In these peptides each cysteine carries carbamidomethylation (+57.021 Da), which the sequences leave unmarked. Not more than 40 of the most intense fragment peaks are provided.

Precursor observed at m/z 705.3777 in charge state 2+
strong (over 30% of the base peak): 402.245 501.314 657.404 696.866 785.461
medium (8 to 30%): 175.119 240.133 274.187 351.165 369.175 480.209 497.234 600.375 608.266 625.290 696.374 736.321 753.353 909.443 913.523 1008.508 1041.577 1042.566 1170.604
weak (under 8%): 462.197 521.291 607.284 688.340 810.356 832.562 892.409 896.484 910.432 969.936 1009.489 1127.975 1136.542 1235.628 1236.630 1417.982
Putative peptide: [Gln->pyro-Glu]-QKEQQQGVVQVR - near certain, 99%
Chemical formula: C59H100N20O20 | Monoisotopic mass: 1408.7423 Da | Bond coverage: 10 of 11 | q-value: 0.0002 | From protein: Pre-mRNA-splicing factor cwf26 (cwf26, O94417) | Neutral mass: 1408.741 Da
Fragment matches: 175.119 (y1), 240.133 (b2), 274.187 (y2), 351.165 (b3-H2O), 369.175 (b3), 402.245 (y3), 480.209 (b4-NH3), 497.234 (b4), 501.314 (y4), 521.291 (y9++), 600.375 (y5), 607.284 (b5-H2O), 608.266 (b5-NH3), 625.290 (b5), 657.404 (y6), 696.374 (parent-H2O++), 696.866 (parent-NH3++), 736.321 (b6-NH3), 753.353 (b6), 785.461 (y7), 892.409 (b8-NH3), 896.484 (y8-NH3), 909.443 (b8), 913.523 (y8), 1008.508 (b9), 1041.577 (y9), 1170.604 (y10), 1235.628 (b11), 1236.630 (b11 isotope)

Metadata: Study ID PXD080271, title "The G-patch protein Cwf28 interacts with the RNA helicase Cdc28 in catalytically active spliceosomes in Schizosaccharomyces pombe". The sample analysed here came from Schizosaccharomyces pombe. The study asks which proteins associate with the essential fission yeast G-patch protein Cwf28, to place it within the spliceosome. Native Cwf28-containing complexes were isolated by tandem affinity purification from a TAP-tagged strain and identified by LC-MS/MS. Two biological replicates were each measured in technical duplicate, with no control pulldown. Digestion enzyme: trypsin. These are HCD spectra acquired on LTQ Orbitrap Elite.